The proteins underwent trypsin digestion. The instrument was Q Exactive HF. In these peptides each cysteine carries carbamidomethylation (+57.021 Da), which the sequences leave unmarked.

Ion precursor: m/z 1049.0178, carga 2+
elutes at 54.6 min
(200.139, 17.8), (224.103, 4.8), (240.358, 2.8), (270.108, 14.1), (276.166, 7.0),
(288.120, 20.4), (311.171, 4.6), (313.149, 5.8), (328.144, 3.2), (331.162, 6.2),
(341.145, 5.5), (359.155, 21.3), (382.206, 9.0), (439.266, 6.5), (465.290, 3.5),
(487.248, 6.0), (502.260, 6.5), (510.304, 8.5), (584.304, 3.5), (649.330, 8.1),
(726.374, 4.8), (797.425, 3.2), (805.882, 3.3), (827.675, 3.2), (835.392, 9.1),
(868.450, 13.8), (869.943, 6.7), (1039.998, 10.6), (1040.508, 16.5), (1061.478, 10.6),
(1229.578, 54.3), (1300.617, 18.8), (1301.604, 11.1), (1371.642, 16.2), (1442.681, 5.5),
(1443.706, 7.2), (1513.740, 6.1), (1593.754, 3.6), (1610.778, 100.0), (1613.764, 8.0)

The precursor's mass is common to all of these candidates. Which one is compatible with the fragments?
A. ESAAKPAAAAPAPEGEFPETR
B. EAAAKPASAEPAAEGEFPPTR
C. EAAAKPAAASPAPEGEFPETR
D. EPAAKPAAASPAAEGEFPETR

Answer: A
Matching the b and y ions to the spectrum gives 20 for A, 5 for B, 7 for C and 4 for D.

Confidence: confident, 99%
Interpreted peaks:
y2	276.166
y4	502.260
y5	649.330
y7	835.392
y9	1061.478
y11	1229.578
y12	1300.617
y13	1371.642
y14	1442.681
y15	1513.740
y16	1610.778
y16++	805.882
y17++	869.943
b3	288.120
b4	359.155
b5	487.248
b6	584.304
b8	726.374
b9	797.425
b10	868.450
y16-NH3	1593.754
b3-H2O	270.108
b4-H2O	341.145
a4	331.162
precursor-H2O++	1039.998
precursor-NH3++	1040.508
internal AK	200.139
internal PAAA	311.171
internal PAAAA	382.206